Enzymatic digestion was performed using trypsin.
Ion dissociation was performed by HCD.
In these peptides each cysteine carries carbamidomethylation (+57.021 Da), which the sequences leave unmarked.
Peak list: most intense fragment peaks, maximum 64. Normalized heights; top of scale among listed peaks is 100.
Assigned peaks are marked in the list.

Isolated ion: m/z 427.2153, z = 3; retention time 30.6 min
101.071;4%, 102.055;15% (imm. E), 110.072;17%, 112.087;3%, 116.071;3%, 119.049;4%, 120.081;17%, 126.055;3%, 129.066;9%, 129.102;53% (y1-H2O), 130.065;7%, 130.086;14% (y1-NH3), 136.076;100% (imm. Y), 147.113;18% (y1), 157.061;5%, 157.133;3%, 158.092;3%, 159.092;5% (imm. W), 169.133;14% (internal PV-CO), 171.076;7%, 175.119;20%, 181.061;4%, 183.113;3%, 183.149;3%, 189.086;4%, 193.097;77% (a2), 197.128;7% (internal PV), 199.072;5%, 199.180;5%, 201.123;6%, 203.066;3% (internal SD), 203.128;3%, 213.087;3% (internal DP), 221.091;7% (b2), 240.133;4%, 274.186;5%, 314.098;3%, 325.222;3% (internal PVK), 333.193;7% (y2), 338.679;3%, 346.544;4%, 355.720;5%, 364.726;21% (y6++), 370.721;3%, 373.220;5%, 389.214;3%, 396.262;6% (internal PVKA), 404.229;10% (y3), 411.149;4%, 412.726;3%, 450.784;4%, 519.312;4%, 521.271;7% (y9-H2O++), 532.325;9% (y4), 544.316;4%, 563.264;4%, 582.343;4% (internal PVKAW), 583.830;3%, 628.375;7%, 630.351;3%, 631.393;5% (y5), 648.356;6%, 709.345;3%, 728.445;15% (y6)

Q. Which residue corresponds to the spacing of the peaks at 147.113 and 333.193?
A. gap=186.080; residue=tryptophan (W); residue mass=186.079

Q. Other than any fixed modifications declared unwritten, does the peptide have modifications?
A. No, there is none to report.

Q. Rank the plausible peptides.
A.
#1 GYESDPVKAWK | secure

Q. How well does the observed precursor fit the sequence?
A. The deviation from the calculated m/z of 427.2154 is -0.3 ppm.

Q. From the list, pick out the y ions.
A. y1, y2, y3, y4, y5 and y6.

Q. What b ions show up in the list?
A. b2.

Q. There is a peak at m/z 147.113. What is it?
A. m/z 147.113 is assigned as y1, that is, the last residue (K), charge 1+.